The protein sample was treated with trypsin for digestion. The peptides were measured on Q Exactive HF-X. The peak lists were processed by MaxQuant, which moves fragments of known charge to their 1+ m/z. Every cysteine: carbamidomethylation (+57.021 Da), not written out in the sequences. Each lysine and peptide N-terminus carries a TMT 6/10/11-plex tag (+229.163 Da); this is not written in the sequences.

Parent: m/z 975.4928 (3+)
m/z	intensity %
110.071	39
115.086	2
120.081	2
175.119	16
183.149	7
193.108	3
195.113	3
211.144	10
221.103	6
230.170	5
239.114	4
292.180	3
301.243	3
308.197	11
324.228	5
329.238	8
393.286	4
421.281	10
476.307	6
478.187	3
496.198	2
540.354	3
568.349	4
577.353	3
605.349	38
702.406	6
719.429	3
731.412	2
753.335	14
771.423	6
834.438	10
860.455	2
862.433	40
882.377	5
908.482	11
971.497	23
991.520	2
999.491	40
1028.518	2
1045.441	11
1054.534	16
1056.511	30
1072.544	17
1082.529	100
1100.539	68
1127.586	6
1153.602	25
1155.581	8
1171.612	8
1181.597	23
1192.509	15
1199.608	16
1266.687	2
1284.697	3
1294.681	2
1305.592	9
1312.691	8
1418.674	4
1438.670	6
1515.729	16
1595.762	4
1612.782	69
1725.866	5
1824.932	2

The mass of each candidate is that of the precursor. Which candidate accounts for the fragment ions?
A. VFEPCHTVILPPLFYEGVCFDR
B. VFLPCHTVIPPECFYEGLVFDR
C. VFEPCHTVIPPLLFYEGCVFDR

C fits best. Match counts for b and y ions: 18 for A, 4 for B and 20 for C.

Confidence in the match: almost certain, 99%
Identified fragments:
175.119	y1
753.335	y6
882.377	y7
1045.441	y8
1192.509	y9
1305.592	y10
1418.674	y11
1515.729	y12
1612.782	y13
1725.866	y14
1824.932	y15
329.238	b1
476.307	b2
605.349	b3
702.406	b4
862.433	b5
999.491	b6
1100.539	b7
1199.608	b8
1312.691	b9
1595.762	y13-NH3
1082.529	b7-H2O
1181.597	b8-H2O
1294.681	b9-H2O
301.243	a1
577.353	a3
834.438	a5
971.497	a6
1072.544	a7
1171.612	a8
1284.697	a9
183.149	internal IP-CO
195.113	internal PP
211.144	internal IP
221.103	internal HT-H2O
239.114	internal HT
308.197	internal IPP
324.228	internal PLL
421.281	internal IPPL
496.198	internal PCHT
568.349	internal PPLLF
731.412	internal PPLLFY
110.071	Imm-H
120.081	Imm-F
230.170	intact tag